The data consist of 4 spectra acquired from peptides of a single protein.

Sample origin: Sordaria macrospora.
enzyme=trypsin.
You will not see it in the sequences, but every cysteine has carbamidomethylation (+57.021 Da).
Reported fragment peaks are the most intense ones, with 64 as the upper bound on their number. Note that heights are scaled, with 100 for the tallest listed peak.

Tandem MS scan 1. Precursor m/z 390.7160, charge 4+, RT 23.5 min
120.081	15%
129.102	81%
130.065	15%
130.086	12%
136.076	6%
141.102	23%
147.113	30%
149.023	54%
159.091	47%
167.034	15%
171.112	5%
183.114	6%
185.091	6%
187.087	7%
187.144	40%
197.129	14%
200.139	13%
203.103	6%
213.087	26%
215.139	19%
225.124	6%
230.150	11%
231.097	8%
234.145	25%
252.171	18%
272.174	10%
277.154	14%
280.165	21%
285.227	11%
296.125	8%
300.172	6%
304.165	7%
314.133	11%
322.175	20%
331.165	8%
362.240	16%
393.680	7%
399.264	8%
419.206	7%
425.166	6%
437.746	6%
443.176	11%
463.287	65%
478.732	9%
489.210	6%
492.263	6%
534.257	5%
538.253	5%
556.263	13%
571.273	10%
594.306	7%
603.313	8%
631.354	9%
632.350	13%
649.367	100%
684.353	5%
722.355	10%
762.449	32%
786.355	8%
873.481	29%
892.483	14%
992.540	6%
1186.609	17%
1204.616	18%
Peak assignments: 649.37 -> y5, 129.10 -> y1-H2O, 463.29 -> y4, 159.09 -> imm(W), 762.45 -> y6, 147.11 -> y1, 873.48 -> y7-H2O, 213.09 -> int PD, 234.15 -> y2, 1204.62 -> y10, 1186.61 -> y10-H2O, 362.24 -> y3, 200.14 -> a2, 556.26 -> int PDTEI, 130.09 -> y1-NH3, 230.15 -> int TK, 314.13 -> int PDT, 443.18 -> int PDTE, 272.17 -> int IW-CO, 631.35 -> y5-H2O, 231.10 -> int TE, 296.13 -> int PDT-H2O, 594.31 -> y10-NH3²⁺, 203.10 -> int TE-CO, 300.17 -> int IW, 185.09 -> int PD-CO, 992.54 -> y8
Suggested sequence: NLKPDTEIWTKSK, probability 0.99

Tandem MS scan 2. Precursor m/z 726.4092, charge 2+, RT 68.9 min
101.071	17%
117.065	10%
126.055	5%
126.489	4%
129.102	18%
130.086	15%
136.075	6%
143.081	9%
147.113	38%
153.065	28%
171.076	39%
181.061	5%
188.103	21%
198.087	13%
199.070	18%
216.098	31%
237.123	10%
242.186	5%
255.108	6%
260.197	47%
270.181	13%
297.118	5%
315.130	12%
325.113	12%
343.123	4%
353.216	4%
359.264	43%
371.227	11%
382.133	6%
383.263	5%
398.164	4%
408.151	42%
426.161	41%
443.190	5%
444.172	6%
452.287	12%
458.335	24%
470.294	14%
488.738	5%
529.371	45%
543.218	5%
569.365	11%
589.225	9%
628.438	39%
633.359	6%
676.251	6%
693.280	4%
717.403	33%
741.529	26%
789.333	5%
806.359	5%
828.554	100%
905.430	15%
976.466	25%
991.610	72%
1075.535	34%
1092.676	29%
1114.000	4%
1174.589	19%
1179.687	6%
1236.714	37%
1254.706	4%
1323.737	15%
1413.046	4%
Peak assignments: 828.55 -> y8, 991.61 -> y9, 260.20 -> y2, 529.37 -> y5, 359.26 -> y3, 628.44 -> y6, 147.11 -> y1, 1236.71 -> y12, 1075.54 -> b11-H2O, 717.40 -> parent-H2O²⁺, 216.10 -> b2, 1092.68 -> y10, 741.53 -> y7, 976.47 -> b10-H2O, 458.34 -> y4, 188.10 -> a2, 1174.59 -> b12-H2O, 129.10 -> y1-H2O, 199.07 -> b2-NH3, 101.07 -> a1, 1323.74 -> y13, 905.43 -> b9-H2O, 130.09 -> y1-NH3, 198.09 -> b2-H2O, 270.18 -> int VAV, 371.23 -> int SLVA, 444.17 -> b5-NH3, 255.11 -> b3-H2O, 136.08 -> imm(Y), 1179.69 -> y11, 383.26 -> int LVAV, 806.36 -> b8-H2O, 242.19 -> y2-H2O, 443.19 -> b5-H2O, 343.12 -> b4-NH3, 693.28 -> b7-H2O
Suggested sequence: QSGSTYSLVAVVLK, probability 0.99

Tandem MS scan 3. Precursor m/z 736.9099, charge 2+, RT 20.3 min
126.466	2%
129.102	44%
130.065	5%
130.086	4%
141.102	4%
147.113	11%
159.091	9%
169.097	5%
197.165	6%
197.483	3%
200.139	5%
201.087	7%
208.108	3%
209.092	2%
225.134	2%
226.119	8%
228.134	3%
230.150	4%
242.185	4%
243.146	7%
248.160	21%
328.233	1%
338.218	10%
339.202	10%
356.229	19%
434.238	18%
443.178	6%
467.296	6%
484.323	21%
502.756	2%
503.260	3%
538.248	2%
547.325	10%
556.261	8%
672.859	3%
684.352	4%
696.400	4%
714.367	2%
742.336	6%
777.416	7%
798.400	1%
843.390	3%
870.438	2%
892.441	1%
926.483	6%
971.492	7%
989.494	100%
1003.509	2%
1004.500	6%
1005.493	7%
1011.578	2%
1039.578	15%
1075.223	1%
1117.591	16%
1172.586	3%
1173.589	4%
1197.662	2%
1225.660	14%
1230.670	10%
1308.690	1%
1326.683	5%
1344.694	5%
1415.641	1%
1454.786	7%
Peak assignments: 989.49 -> y8, 129.10 -> y1-H2O, 248.16 -> y2, 484.32 -> b4, 356.23 -> b3, 434.24 -> y3, 1117.59 -> y9, 1039.58 -> b9, 1225.66 -> b10, 147.11 -> y1, 338.22 -> b3-H2O, 1230.67 -> y10, 547.33 -> y4, 339.20 -> b3-NH3, 159.09 -> imm(W), 226.12 -> b2-NH3, 556.26 -> int PDTEI, 777.42 -> y6, 971.49 -> y8-H2O, 243.15 -> b2, 742.34 -> int PDTEIW, 443.18 -> int PDTE, 467.30 -> b4-NH3, 926.48 -> b8, 200.14 -> int NL-CO, 130.09 -> y1-NH3, 696.40 -> b6, 230.15 -> y2-H2O, 242.19 -> int LK, 228.13 -> int NL, 672.86 -> y11²⁺, 1197.66 -> a10, 225.13 -> b2-H2O, 1011.58 -> a9, 328.23 -> a3, 892.44 -> y7, 1308.69 -> b11-H2O
Suggested sequence: KNLKPDTEIWTK, probability 0.99

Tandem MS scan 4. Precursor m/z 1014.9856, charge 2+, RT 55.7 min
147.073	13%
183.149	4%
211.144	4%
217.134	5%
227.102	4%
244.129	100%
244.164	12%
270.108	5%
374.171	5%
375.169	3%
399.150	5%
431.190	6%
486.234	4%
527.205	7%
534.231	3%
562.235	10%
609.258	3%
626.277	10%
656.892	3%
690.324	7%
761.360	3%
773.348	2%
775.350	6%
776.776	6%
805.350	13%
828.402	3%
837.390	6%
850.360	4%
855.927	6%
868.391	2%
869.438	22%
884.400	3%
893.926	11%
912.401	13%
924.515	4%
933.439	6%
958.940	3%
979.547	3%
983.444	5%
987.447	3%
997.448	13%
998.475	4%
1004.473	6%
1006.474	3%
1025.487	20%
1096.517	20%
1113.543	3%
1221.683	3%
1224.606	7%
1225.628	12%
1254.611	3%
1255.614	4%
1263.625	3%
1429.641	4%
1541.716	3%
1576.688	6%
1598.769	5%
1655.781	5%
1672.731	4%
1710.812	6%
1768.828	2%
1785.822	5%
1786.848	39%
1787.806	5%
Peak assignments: 244.13 -> y2, 1025.49 -> b8, 1096.52 -> b9, 805.35 -> y7, 912.40 -> b7, 147.07 -> y1, 1224.61 -> b10, 775.35 -> b6, 431.19 -> int PFEG, 933.44 -> y8, 1004.47 -> y9, 374.17 -> int PFE, 1785.82 -> b15, 183.15 -> a2, 227.10 -> y2-NH3, 211.14 -> b2, 1255.61 -> y11+i, 987.45 -> y9-NH3, 375.17 -> y3, 1006.47 -> parent-NH3²⁺, 884.40 -> b15-H2O²⁺, 1254.61 -> y11, 1768.83 -> b15-NH3
Suggested sequence: LPFCQEHLAKPFEGMPQ, probability 0.99

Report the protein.
CENP-V/GFA domain-containing protein (SMACR_06573, A0A8S8ZSD7).

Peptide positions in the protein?
QSGSTYSLVAVVLK (36-49), KNLKPDTEIWTK (107-118), NLKPDTEIWTKSK (108-120), LPFCQEHLAKPFEGMPQ (121-137).

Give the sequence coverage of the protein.
Sequence coverage: 45/137 residues, 33%.